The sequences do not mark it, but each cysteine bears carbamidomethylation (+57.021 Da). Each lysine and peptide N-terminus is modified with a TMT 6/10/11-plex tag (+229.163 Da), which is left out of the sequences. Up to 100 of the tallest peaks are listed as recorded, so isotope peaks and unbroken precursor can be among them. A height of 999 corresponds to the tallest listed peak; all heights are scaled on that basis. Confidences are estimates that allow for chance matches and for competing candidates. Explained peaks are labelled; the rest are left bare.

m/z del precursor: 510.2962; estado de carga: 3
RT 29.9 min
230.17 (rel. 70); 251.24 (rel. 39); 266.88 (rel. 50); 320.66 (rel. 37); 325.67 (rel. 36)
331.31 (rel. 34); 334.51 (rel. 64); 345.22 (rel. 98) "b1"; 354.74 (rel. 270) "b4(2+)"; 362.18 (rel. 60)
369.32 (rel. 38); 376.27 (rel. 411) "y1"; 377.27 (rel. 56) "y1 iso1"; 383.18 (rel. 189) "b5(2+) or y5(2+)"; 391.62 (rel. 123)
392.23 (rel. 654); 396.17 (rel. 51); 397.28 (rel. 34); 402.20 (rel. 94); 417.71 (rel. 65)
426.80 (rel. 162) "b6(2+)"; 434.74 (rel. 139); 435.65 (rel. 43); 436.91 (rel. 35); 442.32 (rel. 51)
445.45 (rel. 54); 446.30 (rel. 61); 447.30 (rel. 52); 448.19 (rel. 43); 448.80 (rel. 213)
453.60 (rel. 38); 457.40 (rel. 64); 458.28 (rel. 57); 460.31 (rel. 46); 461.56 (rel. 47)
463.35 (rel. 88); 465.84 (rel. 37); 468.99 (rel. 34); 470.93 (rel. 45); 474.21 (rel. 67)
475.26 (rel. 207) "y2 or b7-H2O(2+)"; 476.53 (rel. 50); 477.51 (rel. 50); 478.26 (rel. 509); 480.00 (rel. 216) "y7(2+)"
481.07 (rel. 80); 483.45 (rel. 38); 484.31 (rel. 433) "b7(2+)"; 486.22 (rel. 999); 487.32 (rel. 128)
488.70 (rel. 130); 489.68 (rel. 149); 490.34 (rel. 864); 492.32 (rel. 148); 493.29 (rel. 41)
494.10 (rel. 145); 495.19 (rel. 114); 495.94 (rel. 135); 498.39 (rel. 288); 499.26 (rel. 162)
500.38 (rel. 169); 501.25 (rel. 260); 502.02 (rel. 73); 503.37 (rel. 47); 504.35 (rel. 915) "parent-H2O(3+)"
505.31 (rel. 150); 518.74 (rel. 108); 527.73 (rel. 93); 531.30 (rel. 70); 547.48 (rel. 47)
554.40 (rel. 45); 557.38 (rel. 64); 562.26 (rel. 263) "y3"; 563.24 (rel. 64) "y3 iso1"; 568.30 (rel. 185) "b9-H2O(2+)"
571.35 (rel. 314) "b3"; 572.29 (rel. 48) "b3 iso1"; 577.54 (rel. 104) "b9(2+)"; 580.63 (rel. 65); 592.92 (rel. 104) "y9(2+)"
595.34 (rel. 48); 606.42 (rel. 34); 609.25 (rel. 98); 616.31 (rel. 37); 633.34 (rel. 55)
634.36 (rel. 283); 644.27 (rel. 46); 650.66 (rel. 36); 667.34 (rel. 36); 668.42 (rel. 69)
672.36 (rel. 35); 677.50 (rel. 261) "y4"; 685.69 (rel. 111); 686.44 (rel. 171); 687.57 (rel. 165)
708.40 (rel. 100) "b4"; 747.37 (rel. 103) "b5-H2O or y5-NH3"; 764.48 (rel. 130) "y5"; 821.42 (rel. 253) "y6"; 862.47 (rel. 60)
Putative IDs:
#1 N(+0.98)IIHGSDSVK, secure
PTMs: deamidation on N1
Cleavages seen: 7 of 9
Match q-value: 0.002

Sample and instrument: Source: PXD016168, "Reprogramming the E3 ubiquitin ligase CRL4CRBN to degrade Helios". organism=Homo sapiens. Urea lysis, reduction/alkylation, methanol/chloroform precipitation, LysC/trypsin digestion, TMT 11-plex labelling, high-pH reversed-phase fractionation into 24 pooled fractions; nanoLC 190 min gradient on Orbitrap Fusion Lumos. The sample: run type: fraction series; strain: Jurkat; material: cells; health: T-cell acute lymphoblastic leukemia cell line; time: 4 hours; tmt channels: vehicle (DMSO) x3, ALV1 1 µM, ALV2 1 µM; fraction: 3. The peptides result from digestion with trypsin. Tandem mass spectra were obtained on Orbitrap Fusion Lumos by means of CID fragmentation. The fragment scans are low resolution (about ±0.5 m/z).